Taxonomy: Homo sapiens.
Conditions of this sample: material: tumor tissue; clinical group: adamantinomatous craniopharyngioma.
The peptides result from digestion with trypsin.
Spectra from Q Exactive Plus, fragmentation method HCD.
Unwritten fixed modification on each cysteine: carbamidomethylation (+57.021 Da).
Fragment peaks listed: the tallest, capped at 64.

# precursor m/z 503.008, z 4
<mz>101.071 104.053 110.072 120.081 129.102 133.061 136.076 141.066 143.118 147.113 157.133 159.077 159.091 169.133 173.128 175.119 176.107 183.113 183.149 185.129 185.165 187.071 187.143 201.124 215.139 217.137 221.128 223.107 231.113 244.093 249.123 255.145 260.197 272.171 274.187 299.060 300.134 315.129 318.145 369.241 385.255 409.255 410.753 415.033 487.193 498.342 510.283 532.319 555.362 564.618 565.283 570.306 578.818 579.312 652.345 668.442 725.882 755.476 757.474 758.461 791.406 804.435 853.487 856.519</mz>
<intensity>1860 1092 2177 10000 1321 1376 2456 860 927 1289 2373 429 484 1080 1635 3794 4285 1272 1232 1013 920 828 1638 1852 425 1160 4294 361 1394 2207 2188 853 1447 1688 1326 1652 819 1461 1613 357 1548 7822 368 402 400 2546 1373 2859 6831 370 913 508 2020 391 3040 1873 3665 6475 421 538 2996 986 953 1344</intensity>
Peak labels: y1 +R = 175.119; y4 +PLI = 498.342; y6^2+ +YR = 409.255; y8^2+ +SD = 510.283; y9^2+ +H = 578.818; y10^2+ +F = 652.345; y11^2+ +F = 725.882; y12^2+ +M = 791.406; b2 +IA = 185.129; y9-NH3^2+ = 570.306; a2 = 157.133; internal-ADQ = 315.129; internal-FHSD = 487.193; immonium Q = 101.071; immonium M = 104.053; immonium H = 110.072; immonium F = 120.081; immonium Y = 136.076
Likeliest peptide: IADQMFFHSDYRPLIR (very high, 99%)
Molecular formula: C92H137N25O24S | Calculated mass: 2007.9989 Da | Explained intensity: 42% | Order not fixed by the main ion series: I1-A2, D3-Q4, S9-D10, Y11-R12, P13-I15